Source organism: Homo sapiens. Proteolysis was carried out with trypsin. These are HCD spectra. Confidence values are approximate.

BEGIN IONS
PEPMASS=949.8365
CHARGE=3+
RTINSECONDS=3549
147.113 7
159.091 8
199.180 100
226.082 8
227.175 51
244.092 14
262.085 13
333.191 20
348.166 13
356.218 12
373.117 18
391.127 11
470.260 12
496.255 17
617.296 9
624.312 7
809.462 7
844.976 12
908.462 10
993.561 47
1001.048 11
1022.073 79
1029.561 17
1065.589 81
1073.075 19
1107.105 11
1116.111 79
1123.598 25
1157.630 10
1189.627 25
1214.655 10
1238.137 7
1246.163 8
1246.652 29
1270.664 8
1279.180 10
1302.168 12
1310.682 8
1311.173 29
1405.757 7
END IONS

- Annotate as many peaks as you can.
  y1 = 147.11, y2 = 333.19, y3 = 496.26, y4 = 624.31, y7 = 908.46, y11 = 1405.76, y13²⁺ = 809.46, y14²⁺ = 844.98, y17²⁺ = 993.56, y18²⁺ = 1022.07, y19²⁺ = 1065.59, y20²⁺ = 1116.11, y21²⁺ = 1189.63, y22²⁺ = 1246.65, y23²⁺ = 1311.17, b2 = 227.18, b3 = 356.22, b4 = 470.26, b5 = 617.30, y20-H2O²⁺ = 1107.11, y21-CH4SO²⁺ = 1157.63, y22-CH4SO²⁺ = 1214.66, y22-NH3²⁺ = 1238.14, y23-CH4SO²⁺ = 1279.18, y23-H2O²⁺ = 1302.17, a2 = 199.18, internal EN-H2O = 226.08, internal EN = 244.09, internal NM(ox) = 262.09, internal ENM(ox)-H2O = 373.12, internal ENM(ox) = 391.13, W immonium = 159.09

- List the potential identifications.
  LIENM(ox)TSGPSLALVLLRDNGLQYWK
Confidence: 0.99

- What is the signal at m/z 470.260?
  m/z 470.260, ion b4, the first 4 residues (LIEN), charge 1+.

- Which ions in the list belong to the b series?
  b2, b3, b4 and b5.

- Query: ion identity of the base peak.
  The ion a2 accounts for m/z 199.180: the first 2 residues (LI), charge 1+, minus CO.